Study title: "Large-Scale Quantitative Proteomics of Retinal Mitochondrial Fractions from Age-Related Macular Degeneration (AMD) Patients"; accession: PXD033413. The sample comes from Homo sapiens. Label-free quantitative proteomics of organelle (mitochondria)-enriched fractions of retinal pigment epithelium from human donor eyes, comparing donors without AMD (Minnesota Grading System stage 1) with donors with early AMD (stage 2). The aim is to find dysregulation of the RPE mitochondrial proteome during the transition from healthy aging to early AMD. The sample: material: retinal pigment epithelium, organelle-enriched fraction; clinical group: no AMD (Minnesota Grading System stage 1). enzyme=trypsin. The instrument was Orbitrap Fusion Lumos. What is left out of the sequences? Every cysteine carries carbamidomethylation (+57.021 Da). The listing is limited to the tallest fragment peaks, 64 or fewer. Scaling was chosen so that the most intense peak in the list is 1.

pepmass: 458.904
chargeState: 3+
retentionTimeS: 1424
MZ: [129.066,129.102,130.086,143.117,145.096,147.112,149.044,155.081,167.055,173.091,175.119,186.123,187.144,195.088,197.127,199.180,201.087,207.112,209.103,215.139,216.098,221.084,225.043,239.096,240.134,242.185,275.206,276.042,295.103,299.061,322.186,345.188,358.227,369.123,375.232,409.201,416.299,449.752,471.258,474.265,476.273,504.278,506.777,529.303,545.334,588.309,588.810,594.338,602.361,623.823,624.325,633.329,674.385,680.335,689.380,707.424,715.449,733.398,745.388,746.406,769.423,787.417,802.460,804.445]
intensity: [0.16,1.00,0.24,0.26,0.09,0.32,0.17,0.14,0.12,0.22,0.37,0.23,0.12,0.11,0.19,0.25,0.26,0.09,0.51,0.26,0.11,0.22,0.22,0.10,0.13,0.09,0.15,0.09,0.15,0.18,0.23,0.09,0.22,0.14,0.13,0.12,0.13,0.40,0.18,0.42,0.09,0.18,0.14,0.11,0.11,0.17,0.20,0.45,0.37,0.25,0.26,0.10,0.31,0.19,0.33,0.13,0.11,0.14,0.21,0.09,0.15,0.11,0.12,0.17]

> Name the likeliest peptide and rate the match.
#1 GAAYAHAEESIKK 0.99

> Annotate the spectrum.
147.11 [y1 +K], 275.21 [y2 +K], 733.40 [y6], 804.45 [y7 +A], 471.26 [y8^2 +H], 506.78 [y9^2 +A], 588.31 [y10^2 +Y], 623.82 [y11^2 +A], 129.07 [b2 +GA], 129.10 [y1-H2O], 130.09 [y1-NH3], 787.42 [y7-NH3], 588.81 [y10^2 M+1], 624.33 [y11^2 M+1]